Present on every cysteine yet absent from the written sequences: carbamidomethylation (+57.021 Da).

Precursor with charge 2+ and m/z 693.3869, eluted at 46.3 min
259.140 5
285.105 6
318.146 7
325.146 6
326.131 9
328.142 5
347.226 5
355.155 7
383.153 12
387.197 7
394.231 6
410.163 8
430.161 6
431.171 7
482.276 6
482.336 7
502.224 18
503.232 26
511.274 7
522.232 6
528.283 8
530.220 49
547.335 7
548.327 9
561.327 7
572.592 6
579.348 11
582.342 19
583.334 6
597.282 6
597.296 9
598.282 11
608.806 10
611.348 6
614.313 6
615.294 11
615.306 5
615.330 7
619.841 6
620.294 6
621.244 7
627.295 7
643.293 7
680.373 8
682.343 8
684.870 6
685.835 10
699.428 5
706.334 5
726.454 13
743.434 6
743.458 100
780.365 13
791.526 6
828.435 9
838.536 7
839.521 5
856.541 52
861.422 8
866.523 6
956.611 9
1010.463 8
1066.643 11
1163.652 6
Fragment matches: 326.131 -> internal-N[Ammonia-loss]EV, 347.226 -> y3, 383.153 -> internal-GN[Ammonia-loss]EV, 502.224 -> a5, 530.220 -> b5, 547.335 -> y5, 615.306 -> a6, 619.841 -> y12^2, 643.293 -> b6, 684.870 -> precursor-NH3^2, 743.458 -> y7, 838.536 -> y8-H2O, 839.521 -> y8-NH3, 856.541 -> y8, 1066.643 -> y10-H2O, 1163.652 -> y11-H2O
Plausible peptides:
* FGN[Ammonia-loss]EVIPVTVTVK 0.40
Measured neutral mass: 1384.759 Da

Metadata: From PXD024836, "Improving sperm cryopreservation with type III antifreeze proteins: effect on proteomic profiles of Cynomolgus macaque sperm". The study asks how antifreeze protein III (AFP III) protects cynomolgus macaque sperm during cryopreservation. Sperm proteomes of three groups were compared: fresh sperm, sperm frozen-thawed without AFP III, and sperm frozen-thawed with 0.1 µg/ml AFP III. Sample details: organism: Macaca fascicularis; material: sperm. Cleavage enzyme: trypsin. Instrument used: timsTOF Pro.